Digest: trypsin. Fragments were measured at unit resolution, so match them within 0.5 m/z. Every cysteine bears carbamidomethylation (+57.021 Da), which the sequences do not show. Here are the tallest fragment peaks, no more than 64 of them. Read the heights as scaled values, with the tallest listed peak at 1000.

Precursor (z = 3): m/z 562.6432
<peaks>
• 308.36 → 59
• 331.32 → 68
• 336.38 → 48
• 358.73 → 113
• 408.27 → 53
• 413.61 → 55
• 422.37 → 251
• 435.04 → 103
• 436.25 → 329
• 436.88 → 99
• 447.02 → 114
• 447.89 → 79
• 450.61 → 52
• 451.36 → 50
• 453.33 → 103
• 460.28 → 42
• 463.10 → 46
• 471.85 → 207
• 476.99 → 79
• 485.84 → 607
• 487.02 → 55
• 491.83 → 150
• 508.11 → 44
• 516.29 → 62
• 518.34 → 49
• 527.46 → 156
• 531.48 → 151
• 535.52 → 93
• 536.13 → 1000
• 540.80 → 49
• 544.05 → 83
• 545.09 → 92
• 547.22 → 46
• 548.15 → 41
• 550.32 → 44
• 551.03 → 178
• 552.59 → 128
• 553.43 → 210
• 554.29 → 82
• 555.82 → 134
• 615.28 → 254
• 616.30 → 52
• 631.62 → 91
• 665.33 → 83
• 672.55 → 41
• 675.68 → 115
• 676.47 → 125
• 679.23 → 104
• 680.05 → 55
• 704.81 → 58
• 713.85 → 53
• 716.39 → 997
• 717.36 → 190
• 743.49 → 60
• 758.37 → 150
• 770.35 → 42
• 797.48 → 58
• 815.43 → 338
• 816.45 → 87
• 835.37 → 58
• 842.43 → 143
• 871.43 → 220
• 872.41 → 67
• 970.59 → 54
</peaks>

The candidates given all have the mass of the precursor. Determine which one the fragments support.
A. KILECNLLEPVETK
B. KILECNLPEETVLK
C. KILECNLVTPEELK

C fits best. Matched b and y ions by option: 6 for A, 8 for B and 15 for C.

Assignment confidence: 0.99
Peak labels: 536.13 is b(9)++, 716.39 is y(6), 485.84 is b(8)++, 815.43 is y(7), 436.25 is b(7)++, 615.28 is y(5), 871.43 is b(7), 717.36 is y(6) M+1, 527.46 is b(9)-H2O++, 758.37 is b(6), 358.73 is y(6)++, 816.45 is y(7) M+1, 872.41 is b(7) M+1, 970.59 is b(8), 408.27 is y(7)++, 518.34 is y(4)